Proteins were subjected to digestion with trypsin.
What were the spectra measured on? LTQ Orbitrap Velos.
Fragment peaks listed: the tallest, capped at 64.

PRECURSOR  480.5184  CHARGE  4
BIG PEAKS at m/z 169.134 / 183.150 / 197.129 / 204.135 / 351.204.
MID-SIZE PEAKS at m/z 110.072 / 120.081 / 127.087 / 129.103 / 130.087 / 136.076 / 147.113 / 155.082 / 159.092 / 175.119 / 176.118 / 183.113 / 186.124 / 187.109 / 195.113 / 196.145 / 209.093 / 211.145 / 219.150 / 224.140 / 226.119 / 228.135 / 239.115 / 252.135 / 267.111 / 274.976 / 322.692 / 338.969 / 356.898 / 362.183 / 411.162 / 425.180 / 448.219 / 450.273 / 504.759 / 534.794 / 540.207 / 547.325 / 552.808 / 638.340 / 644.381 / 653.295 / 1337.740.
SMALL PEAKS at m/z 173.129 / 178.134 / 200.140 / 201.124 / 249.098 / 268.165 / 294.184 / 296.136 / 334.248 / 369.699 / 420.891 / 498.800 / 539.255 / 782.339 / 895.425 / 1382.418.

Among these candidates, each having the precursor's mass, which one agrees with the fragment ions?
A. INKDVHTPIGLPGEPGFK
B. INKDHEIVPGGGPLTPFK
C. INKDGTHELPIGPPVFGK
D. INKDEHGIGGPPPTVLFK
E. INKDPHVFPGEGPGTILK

INKDGTHELPIGPPVFGK, option C. Matched b and y fragment ions: 4 for A, 3 for B, 12 for C, 4 for D and 2 for E.

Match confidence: 99%
Identified fragments:
110.07: Imm-H
120.08: Imm-F
129.10: y(1)-H2O
130.09: y(1)-NH3
147.11: y(1)
186.12: y(2)-H2O
187.11: y(2)-NH3
200.14: a(2)
204.14: y(2)
228.14: b(2)
252.14: internal GPP
268.17: internal PIG
294.18: internal PPV
296.14: internal GTH
322.69: y(6)++
351.20: y(3)
411.16: internal DGTH
425.18: internal GTHE
448.22: b(8)++
450.27: y(4)
504.76: b(9)++
547.33: y(5)
638.34: b(12)++
644.38: y(6)
895.43: b(8)